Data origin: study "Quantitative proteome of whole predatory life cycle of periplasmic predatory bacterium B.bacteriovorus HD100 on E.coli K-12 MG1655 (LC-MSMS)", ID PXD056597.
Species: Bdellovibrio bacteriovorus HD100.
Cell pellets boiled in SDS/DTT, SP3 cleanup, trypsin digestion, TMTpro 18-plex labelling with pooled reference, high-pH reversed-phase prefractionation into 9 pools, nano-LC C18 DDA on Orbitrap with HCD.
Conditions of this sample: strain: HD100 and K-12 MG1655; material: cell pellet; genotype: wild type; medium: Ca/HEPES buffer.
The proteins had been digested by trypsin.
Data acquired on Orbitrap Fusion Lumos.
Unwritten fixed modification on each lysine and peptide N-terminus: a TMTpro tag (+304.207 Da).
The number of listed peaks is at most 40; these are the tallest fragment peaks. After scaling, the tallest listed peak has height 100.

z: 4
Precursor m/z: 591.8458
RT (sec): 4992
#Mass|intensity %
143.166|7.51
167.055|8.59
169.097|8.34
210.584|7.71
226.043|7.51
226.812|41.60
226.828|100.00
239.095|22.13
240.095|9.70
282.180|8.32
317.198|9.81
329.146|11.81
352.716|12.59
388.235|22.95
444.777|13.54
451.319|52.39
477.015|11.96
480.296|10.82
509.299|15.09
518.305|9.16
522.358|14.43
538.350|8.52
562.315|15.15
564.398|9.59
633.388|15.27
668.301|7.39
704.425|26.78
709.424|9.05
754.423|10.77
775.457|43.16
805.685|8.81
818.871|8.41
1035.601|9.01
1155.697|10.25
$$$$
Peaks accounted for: 282.180: IPA internal | 329.146: AAAD internal | 451.319: y1 | 509.299: y7-H2O 2+ | 518.305: y7 2+ | 538.350: y2 | 633.388: b4 | 704.425: b5 | 754.423: y4 | 775.457: b6 | 1035.601: y7
Possible peptides:
1) VTAGAALAAADIPALDTSK | 0.90
Calculated monoisotopic mass: 2363.3557 Da; Error: -0.7 ppm; Intensity explained: 36%; Cleavages seen: 7 of 18; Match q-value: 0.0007; Source protein: Phage related tail fibre protein (Bd2565, Q6MK48); Species: Bdellovibrio bacteriovorus; Precursor neutral mass: 2363.354 Da; Residues the ladder does not order: V1-G4, L7-I12, P13-L15, D16-T17